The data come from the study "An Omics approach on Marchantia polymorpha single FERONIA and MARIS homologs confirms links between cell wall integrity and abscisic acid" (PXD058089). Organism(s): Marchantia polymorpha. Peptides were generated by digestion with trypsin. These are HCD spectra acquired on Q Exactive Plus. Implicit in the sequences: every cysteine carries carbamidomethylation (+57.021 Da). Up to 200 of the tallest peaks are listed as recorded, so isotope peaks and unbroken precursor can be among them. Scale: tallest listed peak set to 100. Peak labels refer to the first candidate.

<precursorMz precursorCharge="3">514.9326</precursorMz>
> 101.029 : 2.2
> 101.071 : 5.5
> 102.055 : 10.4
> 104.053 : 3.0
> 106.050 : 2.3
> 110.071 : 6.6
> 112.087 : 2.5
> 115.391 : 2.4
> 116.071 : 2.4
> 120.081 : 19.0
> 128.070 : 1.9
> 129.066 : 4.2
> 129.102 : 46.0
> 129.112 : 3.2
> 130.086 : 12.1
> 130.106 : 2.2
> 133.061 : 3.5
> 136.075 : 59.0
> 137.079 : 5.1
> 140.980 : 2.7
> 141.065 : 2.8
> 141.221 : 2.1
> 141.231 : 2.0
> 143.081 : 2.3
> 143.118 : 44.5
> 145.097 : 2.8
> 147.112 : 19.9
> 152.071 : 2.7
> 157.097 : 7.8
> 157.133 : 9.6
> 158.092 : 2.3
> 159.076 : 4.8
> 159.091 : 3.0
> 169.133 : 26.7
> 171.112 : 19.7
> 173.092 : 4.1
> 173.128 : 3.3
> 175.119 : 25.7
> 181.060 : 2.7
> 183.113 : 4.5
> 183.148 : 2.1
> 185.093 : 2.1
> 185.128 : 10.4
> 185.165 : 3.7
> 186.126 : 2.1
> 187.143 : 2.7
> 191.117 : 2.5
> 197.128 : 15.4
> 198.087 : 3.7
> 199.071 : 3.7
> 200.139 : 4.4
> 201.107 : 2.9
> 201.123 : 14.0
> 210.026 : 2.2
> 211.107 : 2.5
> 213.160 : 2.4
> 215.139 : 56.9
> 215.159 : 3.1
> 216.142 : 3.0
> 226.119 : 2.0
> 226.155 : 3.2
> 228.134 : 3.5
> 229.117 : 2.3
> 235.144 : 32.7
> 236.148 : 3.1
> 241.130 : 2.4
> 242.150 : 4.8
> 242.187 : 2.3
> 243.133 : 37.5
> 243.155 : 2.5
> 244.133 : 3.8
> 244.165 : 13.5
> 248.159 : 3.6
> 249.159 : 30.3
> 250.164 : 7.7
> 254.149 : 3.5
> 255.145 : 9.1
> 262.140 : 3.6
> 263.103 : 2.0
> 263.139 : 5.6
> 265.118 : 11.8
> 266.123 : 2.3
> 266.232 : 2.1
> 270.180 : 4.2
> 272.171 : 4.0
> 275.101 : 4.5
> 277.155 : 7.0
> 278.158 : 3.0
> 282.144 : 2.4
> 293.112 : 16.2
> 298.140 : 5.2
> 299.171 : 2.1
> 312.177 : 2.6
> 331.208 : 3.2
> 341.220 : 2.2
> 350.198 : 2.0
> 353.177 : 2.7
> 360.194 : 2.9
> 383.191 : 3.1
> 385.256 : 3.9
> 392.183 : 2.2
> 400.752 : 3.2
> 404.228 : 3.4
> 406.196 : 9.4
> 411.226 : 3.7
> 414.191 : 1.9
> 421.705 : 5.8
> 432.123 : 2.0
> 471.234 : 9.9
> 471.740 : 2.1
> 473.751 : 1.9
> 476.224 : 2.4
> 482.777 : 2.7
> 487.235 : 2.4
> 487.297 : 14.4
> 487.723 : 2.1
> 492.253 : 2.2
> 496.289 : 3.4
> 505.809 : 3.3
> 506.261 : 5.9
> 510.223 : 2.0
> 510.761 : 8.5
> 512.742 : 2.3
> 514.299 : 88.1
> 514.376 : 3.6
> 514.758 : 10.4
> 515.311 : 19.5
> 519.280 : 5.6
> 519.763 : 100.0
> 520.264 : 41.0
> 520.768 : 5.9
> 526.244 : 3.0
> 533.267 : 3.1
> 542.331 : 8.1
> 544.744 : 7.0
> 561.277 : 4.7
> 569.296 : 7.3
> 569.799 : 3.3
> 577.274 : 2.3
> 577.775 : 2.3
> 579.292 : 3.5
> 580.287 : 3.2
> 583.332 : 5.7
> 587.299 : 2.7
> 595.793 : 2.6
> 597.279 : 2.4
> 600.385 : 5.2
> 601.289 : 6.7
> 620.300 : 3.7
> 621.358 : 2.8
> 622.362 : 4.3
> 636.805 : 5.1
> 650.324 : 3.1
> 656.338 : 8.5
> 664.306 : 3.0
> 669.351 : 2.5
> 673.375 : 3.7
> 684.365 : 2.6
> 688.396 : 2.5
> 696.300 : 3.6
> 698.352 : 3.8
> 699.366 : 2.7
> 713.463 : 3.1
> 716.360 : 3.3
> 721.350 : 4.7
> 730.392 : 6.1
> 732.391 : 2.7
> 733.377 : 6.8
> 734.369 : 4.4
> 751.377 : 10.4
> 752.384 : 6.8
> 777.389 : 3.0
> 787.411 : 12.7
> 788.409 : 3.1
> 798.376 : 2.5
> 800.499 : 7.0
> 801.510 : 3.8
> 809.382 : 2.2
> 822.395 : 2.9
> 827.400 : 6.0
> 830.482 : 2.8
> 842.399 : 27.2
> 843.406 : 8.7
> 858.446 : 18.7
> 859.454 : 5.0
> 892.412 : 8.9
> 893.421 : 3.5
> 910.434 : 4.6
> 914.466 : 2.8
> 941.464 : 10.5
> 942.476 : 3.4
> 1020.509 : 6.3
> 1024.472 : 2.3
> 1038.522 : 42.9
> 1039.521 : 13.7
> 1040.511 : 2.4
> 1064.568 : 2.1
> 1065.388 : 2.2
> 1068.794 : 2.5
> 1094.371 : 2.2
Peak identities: 147.112 y1 +K; 262.140 y2 +D; 519.280 y5 +GSL; 656.338 y6 +H; 842.399 y8 +GE; 421.705 y8(2+); 941.464 y9 +V; 471.234 y9(2+); 1038.522 y10 +P; 519.763 y10(2+); 569.296 y11(2+) +V; 243.133 b2 +IE; 406.196 b3 +Y; 129.102 y1-H2O; 130.086 y1-NH3; 244.133 y2-H2O; 1020.509 y10-H2O; 510.761 y10-H2O(2+); 215.139 a2; 254.149 internal PVG; 383.191 internal PVGE; 392.183 internal EYV; 577.274 internal PVGEHG; 102.055 imm. E; 110.071 imm. H; 136.075 imm. Y; 130.106 y1-H2O 13C; 137.079 imm. Y 13C; 216.142 a2 13C; 471.740 y9(2+) 13C; 520.264 y10(2+) 13C; 520.768 y10(2+) 13C2; 569.799 y11(2+) 13C; 843.406 y8 13C; 1039.521 y10 13C
Peptide candidates:
1. IEYVPVGEHGSLDK (99%)
PTMs: none
Theoretical neutral mass: 1541.7726 Da
Precursor error: +2.2 ppm
Bonds covered: 9 of 13
Protein match: Bet v I/Major latex protein domain-containing protein (AXG93_1774s1350, A0A176W3I3)
Location: 169-182
Order not shown by the fragments: I1-E2, G7-E8, G10-L12
Probable second peptide in the scan: GIAGGMGAGLPK, 2+, precursor 514.78. Ions: 171.112 b2; 242.150 b3; 244.165 y2; 299.171 b4; 487.235 b6; 542.331 y6; 730.392 y8; 787.411 y9; 858.446 y10